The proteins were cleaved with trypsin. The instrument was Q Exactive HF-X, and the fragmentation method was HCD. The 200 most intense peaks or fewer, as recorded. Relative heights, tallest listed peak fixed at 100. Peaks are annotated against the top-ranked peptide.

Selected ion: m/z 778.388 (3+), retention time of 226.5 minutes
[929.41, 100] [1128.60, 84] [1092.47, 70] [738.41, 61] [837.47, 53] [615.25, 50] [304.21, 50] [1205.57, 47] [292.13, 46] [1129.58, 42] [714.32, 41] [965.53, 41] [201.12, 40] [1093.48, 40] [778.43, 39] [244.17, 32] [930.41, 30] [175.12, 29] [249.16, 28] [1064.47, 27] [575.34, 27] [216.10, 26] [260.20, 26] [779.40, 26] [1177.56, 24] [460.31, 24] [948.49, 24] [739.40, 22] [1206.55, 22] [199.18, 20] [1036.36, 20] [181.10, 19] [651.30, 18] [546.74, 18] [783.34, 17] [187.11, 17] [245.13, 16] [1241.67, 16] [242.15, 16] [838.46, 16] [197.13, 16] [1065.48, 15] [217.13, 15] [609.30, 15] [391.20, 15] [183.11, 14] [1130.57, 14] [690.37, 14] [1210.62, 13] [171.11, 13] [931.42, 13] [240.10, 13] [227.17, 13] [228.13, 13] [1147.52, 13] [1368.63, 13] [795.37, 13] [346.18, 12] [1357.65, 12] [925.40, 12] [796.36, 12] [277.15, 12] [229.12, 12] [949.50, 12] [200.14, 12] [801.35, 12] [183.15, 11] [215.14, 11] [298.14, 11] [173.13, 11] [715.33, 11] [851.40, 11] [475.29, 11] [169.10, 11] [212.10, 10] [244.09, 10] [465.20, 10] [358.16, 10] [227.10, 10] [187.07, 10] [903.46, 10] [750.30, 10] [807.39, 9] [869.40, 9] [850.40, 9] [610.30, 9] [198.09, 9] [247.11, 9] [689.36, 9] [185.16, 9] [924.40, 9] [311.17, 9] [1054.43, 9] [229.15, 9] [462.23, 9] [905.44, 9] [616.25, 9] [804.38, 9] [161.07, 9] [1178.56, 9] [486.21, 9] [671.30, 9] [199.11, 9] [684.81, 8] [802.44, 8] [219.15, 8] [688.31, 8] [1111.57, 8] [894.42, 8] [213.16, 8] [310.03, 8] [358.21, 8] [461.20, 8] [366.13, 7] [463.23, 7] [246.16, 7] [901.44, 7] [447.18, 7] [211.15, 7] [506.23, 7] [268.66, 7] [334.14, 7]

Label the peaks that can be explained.
- y2, 260.20
- y4, 460.31
- y5, 575.34
- y6, 738.41
- y7, 837.47
- y8, 965.53
- y9, 1128.60
- y10, 1241.67
- b4, 486.21
- b5, 615.25
- b6, 714.32
- b7, 801.35
- b8, 929.41
- b8^2, 465.20
- b9, 1092.47
- b9^2, 546.74
- b10, 1205.57
- b11, 1368.63
- b11^2, 684.81
- y8-17, 948.49
- y9-17, 1111.57
- b7-18, 783.34
- a10, 1177.56
- int. APE, 298.14
- int. YQV, 391.20
- b5 M+1, 616.25
- b6 M+1, 715.33
- y8-17 M+1, 949.50
- b9 M+1, 1093.48
- a10 M+1, 1178.56

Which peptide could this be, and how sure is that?
1. C[Carboxymethyl]RAPEVSQYIYQVYDSILK - 0.99

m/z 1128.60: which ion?
Identity of m/z 1128.60: y9 - the last 9 residues (YQVYDSILK), charge 1+.